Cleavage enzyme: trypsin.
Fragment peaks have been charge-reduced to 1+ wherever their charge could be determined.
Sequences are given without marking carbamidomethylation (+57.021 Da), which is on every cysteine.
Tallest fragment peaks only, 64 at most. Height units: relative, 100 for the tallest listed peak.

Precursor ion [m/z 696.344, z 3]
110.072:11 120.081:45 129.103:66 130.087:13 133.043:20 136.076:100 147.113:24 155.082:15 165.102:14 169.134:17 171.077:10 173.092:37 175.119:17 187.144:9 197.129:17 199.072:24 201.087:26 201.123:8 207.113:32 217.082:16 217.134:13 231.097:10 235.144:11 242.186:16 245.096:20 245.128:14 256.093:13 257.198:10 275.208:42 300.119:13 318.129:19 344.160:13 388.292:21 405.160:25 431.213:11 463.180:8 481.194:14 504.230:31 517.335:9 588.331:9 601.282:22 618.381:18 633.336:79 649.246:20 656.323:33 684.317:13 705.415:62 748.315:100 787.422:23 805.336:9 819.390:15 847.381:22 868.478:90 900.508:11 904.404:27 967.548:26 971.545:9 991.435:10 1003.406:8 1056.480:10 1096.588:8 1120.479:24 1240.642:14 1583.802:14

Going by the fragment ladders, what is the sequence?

The precursor, m/z 696.344 with charge state 3+, has neutral mass 2086.010 Da.

y series from the C-terminal end, starting value H2O + H+ (19.018):
y1 147.113: +128.095 = K
y2 275.208: +128.095 = K
y3 388.292: +113.084 = L/I
y4 517.335: +129.043 = E
y5 618.381: +101.046 = T
y6 705.415: +87.034 = S
y7 868.478: +163.063 = Y
y8 967.548: +99.070 = V
y9 1096.588: +129.040 = E
y11 1240.642: +144.054 = a gap (could be G + S, in either order)
y(n) 1583.802: +343.160 = a gap (residues unknown)
Last y -> MH+ (whole peptide): 503.22 = a gap (residues unknown)

b series, N-terminal residue first, counted from a proton (1.007):
b2 197.129: +196.122 = a gap (could be P + V, in either order)
b4 504.230: +307.101 = a gap (could be C(+57.02) + F, in either order)
b5 601.282: +97.052 = P
b6 748.315: +147.033 = M(+15.99)
b7 847.381: +99.066 = V
b8 904.404: +57.023 = G
b9 991.435: +87.031 = S
b10 1120.479: +129.044 = E

That gives [196.122][307.101]PM[Oxidation]VGSEVYSTELKK; these steps do not settle the rest. I and L are not distinguished.

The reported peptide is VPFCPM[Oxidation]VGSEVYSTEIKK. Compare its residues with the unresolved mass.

VP accounts for the 196.122 gap (calc. 196.121).
FC[Carbamidomethyl] accounts for the 307.101 gap (calc. 307.099).
Peptide mass: 2086.012 Da (calculated).

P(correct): 95%
Peak annotations: 120.08 (F immonium); 129.10 (y1-H2O); 130.09 (y1-NH3); 133.04 (C(cam) immonium); 136.08 (Y immonium); 147.11 (y1); 169.13 (a2); 197.13 (b2); 199.07 (SE-H2O internal); 217.08 (SE internal); 217.13 (PF-CO internal); 231.10 (TE internal); 242.19 (IK internal); 245.10 (PM[Oxidation] internal); 245.13 (PF internal); 257.20 (y2-H2O); 275.21 (y2); 300.12 (STE-H2O internal); 318.13 (STE internal); 388.29 (y3); 405.16 (PFC internal); 431.21 (STEI internal); 481.19 (YSTE internal); 504.23 (b4); 517.34 (y4); 601.28 (b5); 618.38 (y5); 649.25 (PFCPM[Oxidation] internal); 684.32 (b6-CH4SO); 705.42 (y6); 748.32 (b6); 819.39 (a7); 847.38 (b7); 868.48 (y7); 904.40 (b8); 967.55 (y8); 991.44 (b9); 1056.48 (b10-CH4SO); 1096.59 (y9); 1120.48 (b10); 1240.64 (y11); 1583.80 (y14)